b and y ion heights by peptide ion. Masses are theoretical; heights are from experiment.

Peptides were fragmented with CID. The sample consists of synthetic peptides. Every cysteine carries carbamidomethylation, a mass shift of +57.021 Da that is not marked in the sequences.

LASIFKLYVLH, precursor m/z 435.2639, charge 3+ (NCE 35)
156.077	2	y1
185.128	10	b2
266.150	1	y4++
272.160	1	b3
322.692	3	y5++
368.229	27	y3
385.245	3	b4
386.739	3	y6++
460.274	43	y7++
516.816	6	y8++
531.293	4	y4
532.313	2	b5
560.332	100	y9++
595.850	10	y10++
644.377	2	y5

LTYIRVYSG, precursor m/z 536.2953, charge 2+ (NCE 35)
163.071	8	y2
215.139	21	b2
326.135	7	y3
378.202	5	b3
425.203	3	y4
429.229	22	y7++
455.263	14	b7++
479.753	4	y8++
491.286	8	b4
498.779	36	b8++
581.304	24	y5
647.388	10	b5
694.388	28	y6
746.456	19	b6
857.452	100	y7
909.519	50	b7
958.499	7	y8

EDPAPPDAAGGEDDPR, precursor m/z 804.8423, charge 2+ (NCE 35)
272.172	31	y2
342.130	1	b3
387.199	1	y3
413.167	6	b4
510.219	1	b5
598.763	100	y12++
682.807	50	y14++
688.290	3	y6
722.299	2	b7
740.321	2	y15++
745.311	12	y7
793.336	2	b8
816.348	6	y8
864.373	4	b9
887.385	7	y9
1002.412	1	y10
1099.465	7	y11
1107.459	1	b12
1196.518	41	y12
1222.486	2	b13
1337.513	26	b14

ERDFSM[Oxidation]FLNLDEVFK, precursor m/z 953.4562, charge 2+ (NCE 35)
294.181	22	y2
393.250	11	y3
401.178	11	b3
522.292	67	y4
635.278	11	b5
637.319	22	y5
692.814	11	b11++
750.403	22	y6
757.335	22	b12++
782.314	22	b6
864.446	33	y7
888.935	100	y14++
929.382	22	b7
977.530	11	y8
1042.466	44	b8
1124.599	22	y9
1156.509	22	b9
1269.593	22	b10
1384.620	89	b11
1505.734	11	y12
1513.663	33	b12
1612.731	67	b13
1759.800	22	b14

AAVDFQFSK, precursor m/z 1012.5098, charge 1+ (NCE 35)
357.177	6	b4
381.213	19	y3
504.245	15	b5
509.272	15	y4
632.304	19	b6
656.340	100	y5
771.367	35	y6
779.372	26	b7
866.404	12	b8
870.436	18	y7
941.473	3	y8

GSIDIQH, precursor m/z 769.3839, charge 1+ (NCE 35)
258.145	2	b3
284.135	41	y2
373.172	45	b4
397.219	49	y3
486.256	100	b5
512.246	38	y4
614.314	80	b6
625.330	21	y5
712.362	3	y6

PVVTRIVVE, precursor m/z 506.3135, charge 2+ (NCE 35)
148.060	6	y1
197.128	22	b2
247.129	35	y2
277.176	4	b5++
296.197	8	b3
333.719	11	b6++
346.197	3	y3
383.253	48	b7++
397.245	3	b4
408.253	1	y7++
432.787	100	b8++
457.787	3	y8++
459.281	4	y4
553.346	8	b5
615.382	8	y5
666.430	18	b6
716.430	30	y6
765.498	87	b7
815.499	99	y7
864.567	39	b8
914.567	8	y8

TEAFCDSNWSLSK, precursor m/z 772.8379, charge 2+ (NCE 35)
231.098	14	b2
234.145	21	y2
302.135	21	b3
347.229	11	y3
367.695	2	y6++
434.261	37	y4
449.203	15	b4
468.725	3	y8++
548.740	17	y9++
609.234	10	b5
620.340	20	y5
622.274	33	y10++
657.793	100	y11++
722.314	7	y12++
724.261	18	b6
734.383	25	y6
811.293	7	b7
821.415	31	y7
925.336	13	b8
936.442	47	y8
1096.473	78	y9
1111.415	18	b9
1198.447	7	b10
1243.541	40	y10
1311.531	80	b11
1314.578	45	y11
1398.563	9	b12

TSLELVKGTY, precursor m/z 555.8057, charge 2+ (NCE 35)
182.081	76	y1
189.087	17	b2
283.129	21	y2
284.160	38	y5++
302.171	7	b3
340.150	24	y3
340.703	4	y6++
386.234	2	b7++
414.745	5	b8++
431.214	38	b4
461.766	61	y8++
465.269	78	b9++
468.245	88	y4
505.282	2	y9++
544.298	42	b5
567.314	83	y5
643.366	66	b6
680.398	74	y6
771.461	33	b7
809.440	79	y7
828.483	12	b8
922.524	57	y8
929.530	100	b9
1009.556	1	y9

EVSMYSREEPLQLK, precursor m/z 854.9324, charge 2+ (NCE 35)
260.197	5	y2
316.150	1	b3
388.255	6	y3
501.340	2	y4
550.309	3	y9++
598.392	56	y5
604.766	4	b10++
631.841	4	y10++
661.308	6	b11++
697.286	8	b6
725.338	13	b12++
727.435	9	y6
740.877	21	y12++
781.880	9	b13++
790.411	29	y13++
982.430	18	b8
1012.579	5	y8
1099.611	10	y9
1111.472	100	b9
1208.525	3	b10
1262.674	9	y10
1321.609	21	b11
1393.714	3	y11
1449.668	35	b12
1480.746	4	y12
1562.752	19	b13